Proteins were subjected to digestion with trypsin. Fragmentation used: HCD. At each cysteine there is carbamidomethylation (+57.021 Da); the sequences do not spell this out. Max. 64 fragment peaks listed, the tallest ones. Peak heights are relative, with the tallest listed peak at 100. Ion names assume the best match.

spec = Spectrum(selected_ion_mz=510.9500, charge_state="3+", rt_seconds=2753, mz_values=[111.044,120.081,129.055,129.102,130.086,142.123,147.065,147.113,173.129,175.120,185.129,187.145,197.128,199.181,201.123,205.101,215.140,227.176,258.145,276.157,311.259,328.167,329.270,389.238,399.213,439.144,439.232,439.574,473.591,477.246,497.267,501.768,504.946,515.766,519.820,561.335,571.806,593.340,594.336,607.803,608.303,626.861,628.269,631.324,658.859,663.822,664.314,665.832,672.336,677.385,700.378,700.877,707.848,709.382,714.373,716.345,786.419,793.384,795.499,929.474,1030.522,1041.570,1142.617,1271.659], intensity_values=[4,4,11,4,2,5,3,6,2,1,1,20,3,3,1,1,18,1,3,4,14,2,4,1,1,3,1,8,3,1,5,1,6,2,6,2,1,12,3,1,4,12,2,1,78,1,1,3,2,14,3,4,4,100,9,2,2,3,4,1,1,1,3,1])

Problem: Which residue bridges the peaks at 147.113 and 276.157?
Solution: Gap: 129.044 | Match: glutamate (E) | Residue mass: 129.043

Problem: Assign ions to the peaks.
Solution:
ion	m/z
y1-18	129.102
y1-17	130.086
y1	147.113
a2	187.145
b2-18	197.128
int(LL-28)	199.181
b2	215.140
int(LL)	227.176
y2-18	258.145
y2	276.157
b3-18	328.167
y3	389.238
y11^3	439.574
precursor-18^3	504.946
y9^2	519.820
y10-64^2	561.335
b10^2	571.806
y10^2	593.340
y11-64^2	626.861
y11^2	658.859
y12-64^2	677.385
y12-18^2	700.378
y12-18^2 iso1	700.877
y12^2	709.382
y7	795.499
b10	1142.617

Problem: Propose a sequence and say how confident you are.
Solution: ITMM[+15.9949]SRPPVLLEK
Match confidence: 0.90
Alternatives: none close